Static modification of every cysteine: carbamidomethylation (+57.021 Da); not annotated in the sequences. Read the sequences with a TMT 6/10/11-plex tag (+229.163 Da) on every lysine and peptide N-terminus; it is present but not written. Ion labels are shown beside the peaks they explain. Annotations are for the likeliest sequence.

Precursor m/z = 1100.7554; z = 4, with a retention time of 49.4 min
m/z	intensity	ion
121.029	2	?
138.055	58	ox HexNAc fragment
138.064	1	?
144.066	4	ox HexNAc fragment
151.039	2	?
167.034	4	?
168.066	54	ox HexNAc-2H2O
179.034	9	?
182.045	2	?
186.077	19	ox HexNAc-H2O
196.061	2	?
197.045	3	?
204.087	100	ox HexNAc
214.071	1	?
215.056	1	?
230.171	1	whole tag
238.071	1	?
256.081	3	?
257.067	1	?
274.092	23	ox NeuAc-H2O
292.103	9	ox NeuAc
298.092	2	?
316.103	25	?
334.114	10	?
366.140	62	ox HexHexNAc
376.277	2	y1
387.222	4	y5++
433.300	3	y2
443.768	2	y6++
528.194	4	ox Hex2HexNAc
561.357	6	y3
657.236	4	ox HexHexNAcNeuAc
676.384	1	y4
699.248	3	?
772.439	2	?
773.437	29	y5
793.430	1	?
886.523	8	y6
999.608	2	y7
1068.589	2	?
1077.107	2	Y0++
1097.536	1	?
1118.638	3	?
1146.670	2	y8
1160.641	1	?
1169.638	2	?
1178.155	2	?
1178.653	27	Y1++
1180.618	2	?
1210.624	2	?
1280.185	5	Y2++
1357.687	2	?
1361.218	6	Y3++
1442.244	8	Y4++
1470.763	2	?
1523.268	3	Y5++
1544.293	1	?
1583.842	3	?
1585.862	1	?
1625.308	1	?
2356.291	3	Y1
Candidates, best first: {"YTGN[Glycan:HexNAc5Hex4NeuAc2]ASALFILPDQGK selected as M+1": "90%"}
Mods: an N-glycan of composition HexNAc5Hex4NeuAc2 on N4 | Chemical formula: C179[13C]8H298N28[15N]2O89 | Intensity explained: 82% | Neutral mass: 4398.992 Da (M+1 peak)

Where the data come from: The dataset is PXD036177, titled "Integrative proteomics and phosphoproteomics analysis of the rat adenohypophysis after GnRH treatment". Sample source (organism): Rattus norvegicus. The sample was digested using trypsin. For these measurements the instrument was Q Exactive HF and fragmentation was done by HCD.